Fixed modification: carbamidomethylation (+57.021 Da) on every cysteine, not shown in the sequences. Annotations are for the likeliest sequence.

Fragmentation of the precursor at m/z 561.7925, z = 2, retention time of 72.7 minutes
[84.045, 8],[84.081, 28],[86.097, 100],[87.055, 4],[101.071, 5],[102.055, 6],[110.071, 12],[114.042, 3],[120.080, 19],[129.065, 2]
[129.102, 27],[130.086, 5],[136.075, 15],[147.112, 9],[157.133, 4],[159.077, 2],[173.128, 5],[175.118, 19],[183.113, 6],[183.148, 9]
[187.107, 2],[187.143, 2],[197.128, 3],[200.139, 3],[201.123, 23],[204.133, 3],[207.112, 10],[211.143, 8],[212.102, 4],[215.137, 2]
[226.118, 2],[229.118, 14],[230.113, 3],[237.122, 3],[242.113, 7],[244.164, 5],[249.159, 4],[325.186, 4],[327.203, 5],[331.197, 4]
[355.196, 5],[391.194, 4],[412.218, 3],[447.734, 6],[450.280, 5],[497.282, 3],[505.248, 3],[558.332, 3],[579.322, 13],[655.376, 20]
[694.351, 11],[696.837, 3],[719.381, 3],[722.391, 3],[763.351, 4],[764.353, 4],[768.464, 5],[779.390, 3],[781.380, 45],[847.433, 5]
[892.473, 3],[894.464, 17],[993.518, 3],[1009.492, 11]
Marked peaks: y1 = 175.118, y3 = 450.280, y4 = 579.322, y5 = 694.351, y6 = 781.380, y6(2+) = 391.194, y7 = 894.464, y7(2+) = 447.734, y8 = 1009.492, y8(2+) = 505.248, b2 = 229.118, y6-NH3 = 764.353, a2 = 201.123, immonium E-H2O = 84.045, immonium K-NH3 = 84.081, immonium L/I = 86.097, immonium E = 102.055, immonium F = 120.080
Proposed peptide: LDISDEFKR
Estimated confidence: 0.99
Elemental formula: C49H79N13O17 | Calculated mass: 1121.5717 Da | Error: -1.1 ppm | Share of listed intensity explained: 58% | Backbone bonds with an ion: 7 of 8 | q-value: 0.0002 | Protein match: EHD1 (MEDL_68841, A0A8S3VHX9) | Order taken from the database: F7-K8

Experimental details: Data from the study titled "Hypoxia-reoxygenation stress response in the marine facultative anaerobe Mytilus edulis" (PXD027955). Species: Mytilus edulis. Experimental condition: material: digestive gland mitochondria; extract: phosphoprotein enrichment; treatment: normoxic control. Protease for the digest: trypsin. These spectra were measured on Q Exactive.